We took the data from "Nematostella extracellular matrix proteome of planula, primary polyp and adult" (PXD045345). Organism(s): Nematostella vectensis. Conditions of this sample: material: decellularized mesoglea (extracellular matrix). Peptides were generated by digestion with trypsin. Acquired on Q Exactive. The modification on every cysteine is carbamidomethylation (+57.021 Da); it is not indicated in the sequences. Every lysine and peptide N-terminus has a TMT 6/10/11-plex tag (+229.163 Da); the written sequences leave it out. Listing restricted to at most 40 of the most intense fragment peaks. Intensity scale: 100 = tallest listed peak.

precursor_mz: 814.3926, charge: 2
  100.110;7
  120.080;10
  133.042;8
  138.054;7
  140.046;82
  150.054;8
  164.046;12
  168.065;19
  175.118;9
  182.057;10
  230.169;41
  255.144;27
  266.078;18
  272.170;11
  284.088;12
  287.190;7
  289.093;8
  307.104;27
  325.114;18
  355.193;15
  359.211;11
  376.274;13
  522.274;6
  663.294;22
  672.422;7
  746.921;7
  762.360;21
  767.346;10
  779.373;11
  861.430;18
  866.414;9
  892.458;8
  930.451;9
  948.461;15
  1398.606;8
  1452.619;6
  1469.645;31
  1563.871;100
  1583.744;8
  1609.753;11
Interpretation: GSCEVVSFTCPR [99%]
Source protein: Coronin (NEMVEDRAFT_v1g12130, A7SAI2)
Location: 338-349
Organism: Nematostella vectensis
Residues the ladder does not order: S2-E4, F8-C10
Ion assignments: [(120.080, "F immonium"), (133.042, "C(cam) immonium"), (175.118, "y1"), (230.169, "cleaved tag"), (255.144, "y2-NH3"), (272.170, "y2"), (287.190, "b1"), (663.294, "b4"), (762.360, "b5"), (767.346, "y6"), (861.430, "b6"), (866.414, "y7"), (930.451, "b7-H2O"), (948.461, "b7")]